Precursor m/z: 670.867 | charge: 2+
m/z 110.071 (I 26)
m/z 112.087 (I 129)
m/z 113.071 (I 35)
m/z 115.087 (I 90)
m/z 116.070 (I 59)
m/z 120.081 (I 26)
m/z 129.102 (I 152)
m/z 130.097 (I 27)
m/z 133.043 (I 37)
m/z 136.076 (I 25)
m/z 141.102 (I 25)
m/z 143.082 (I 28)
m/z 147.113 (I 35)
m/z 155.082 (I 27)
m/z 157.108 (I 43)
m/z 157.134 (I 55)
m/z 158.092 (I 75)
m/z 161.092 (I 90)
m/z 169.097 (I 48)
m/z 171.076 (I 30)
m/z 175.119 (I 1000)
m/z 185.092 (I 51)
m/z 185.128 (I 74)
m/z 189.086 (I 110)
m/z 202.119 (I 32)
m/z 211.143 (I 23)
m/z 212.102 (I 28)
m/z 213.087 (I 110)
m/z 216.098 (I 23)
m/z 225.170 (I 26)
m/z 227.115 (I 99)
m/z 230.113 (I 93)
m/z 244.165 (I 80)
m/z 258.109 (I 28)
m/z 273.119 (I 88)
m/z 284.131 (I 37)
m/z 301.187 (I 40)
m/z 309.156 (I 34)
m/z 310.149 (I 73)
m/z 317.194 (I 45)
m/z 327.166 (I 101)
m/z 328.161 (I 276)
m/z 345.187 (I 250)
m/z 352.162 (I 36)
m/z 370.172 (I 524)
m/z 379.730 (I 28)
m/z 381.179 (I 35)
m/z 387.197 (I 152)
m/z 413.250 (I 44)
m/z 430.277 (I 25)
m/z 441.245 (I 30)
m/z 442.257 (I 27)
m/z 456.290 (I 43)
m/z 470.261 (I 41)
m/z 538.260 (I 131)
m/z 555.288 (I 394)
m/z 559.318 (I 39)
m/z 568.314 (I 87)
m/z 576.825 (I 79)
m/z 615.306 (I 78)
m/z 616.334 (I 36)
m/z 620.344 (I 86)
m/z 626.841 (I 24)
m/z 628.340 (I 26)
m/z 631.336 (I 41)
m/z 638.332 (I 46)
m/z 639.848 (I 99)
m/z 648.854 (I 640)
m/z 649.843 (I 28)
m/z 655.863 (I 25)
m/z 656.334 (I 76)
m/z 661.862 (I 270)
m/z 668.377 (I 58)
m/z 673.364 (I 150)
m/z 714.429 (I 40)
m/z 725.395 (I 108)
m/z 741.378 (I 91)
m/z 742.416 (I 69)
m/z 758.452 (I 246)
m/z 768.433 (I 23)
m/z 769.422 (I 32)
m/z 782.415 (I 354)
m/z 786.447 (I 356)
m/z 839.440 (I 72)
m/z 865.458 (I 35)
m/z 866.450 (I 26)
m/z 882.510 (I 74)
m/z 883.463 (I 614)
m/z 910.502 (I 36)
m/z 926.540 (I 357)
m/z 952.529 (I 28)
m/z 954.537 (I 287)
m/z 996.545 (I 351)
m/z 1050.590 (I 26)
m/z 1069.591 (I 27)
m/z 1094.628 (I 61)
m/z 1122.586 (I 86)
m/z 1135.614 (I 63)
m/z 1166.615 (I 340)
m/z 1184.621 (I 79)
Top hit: TSRITGGLPAPDR
Estimated probability: 99%
Calculated monoisotopic mass: 1339.7208 Da
Intensity explained: 70%
Bonds covered: 11 of 12
Measured neutral mass: 1339.719 Da
Stretches of unproven order: P11-D12
Ions assigned:
  175.119 y(1)
  883.463 y(9)
  370.172 y(3)-17
  555.288 y(5)
  926.540 a(10)
  786.447 b(8)
  782.415 y(8)
  996.545 y(10)
  1166.615 b(12)
  954.537 b(10)
  328.161 b(3)-17
  661.862 precursor-18^2
  345.187 b(3)
  758.452 a(8)
  387.197 y(3)
  673.364 b(7)
  538.260 y(5)-17
  112.087 imm. R-17
  189.086 b(2)
  213.087 internal PD
  725.395 y(7)
  161.092 a(2)
  273.119 y(2)-17
  568.314 y(11)-17^2
  620.344 y(12)^2
  576.825 y(11)^2
  656.334 b(7)-17
  158.092 y(1)-17
  1135.614 y(11)-17
  668.377 y(6)
  185.092 internal PD-28
  169.097 internal PA
  317.194 a(3)
  157.108 y(1)-18
  559.318 b(5)
  616.334 b(6)
  381.179 internal PAPD
  865.458 y(9)-18
  769.422 b(8)-17
  171.076 b(2)-18
  441.245 b(4)-17
  442.257 b(9)^2
  141.102 internal PA-28
  211.143 internal LP
  768.433 b(8)-18
  216.098 internal TGG

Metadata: Conditions of this sample: run type: standard. Fragmented using HCD. No biological sample was used; the peptides were synthesised.